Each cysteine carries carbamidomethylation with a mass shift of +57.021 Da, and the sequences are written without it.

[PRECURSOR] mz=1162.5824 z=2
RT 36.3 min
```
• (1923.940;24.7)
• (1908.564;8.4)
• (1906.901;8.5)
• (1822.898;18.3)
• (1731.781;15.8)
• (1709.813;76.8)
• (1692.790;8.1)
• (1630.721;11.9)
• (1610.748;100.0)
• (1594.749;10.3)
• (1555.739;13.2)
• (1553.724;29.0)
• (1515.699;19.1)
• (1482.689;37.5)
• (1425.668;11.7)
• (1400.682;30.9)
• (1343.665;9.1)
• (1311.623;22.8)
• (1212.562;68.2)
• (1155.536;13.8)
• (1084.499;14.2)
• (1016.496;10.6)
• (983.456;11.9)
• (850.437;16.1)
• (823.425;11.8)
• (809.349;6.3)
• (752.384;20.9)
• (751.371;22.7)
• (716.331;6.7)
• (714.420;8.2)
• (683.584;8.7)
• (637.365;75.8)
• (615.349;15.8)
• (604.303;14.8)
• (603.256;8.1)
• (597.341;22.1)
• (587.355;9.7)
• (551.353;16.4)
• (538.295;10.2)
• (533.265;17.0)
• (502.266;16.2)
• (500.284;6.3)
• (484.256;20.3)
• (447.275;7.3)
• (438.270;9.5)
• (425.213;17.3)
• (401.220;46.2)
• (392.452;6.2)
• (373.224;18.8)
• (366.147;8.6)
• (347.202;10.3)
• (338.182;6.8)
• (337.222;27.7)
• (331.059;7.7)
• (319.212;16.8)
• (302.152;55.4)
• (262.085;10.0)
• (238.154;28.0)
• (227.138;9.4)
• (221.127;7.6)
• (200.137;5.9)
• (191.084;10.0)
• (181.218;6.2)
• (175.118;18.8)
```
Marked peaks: 175.12: y1, 338.18: y2, 425.21: y3, 538.30: y4, 637.37: y5, 752.38: y6, 823.43: y7, 983.46: y8, 1084.50: y9, 1155.54: y10, 1212.56: y11, 1311.62: y12, 1425.67: y13, 1482.69: y14, 1553.72: y15, 1610.75: y16, 1709.81: y17, 1822.90: y18, 1923.94: y19, 302.15: b2, 401.22: b3, 502.27: b4, 615.35: b5, 714.42: b6, 751.37: b15^2, 1692.79: y17-17, 1906.90: y19-17, 484.26: b4-18, 597.34: b5-18, 1555.74: b16-17, 373.22: a3, 587.36: a5, 262.09: int TC
Possible peptides:
#1 [+42.0106]-MKVTIVGAGNVGATCADVISYR, 0.95
Modified residues: acetylation on the N-terminus
Theoretical neutral mass: 2323.1664 Da
Precursor mass error: -7.0 ppm
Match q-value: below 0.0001
Source protein: Malate dehydrogenase (mdh, A5FHP3)
Measured neutral mass: 2323.150 Da
Stretches of unproven order: M1-K2

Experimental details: Sample species: Flavobacterium johnsoniae UW101. Recorded for this sample: strain: UW101; material: soluble fraction; extract: SDS-PAGE gel bands, trypsin digest. The proteins underwent trypsin digestion. The experiment used Orbitrap Fusion Lumos as its mass spectrometer.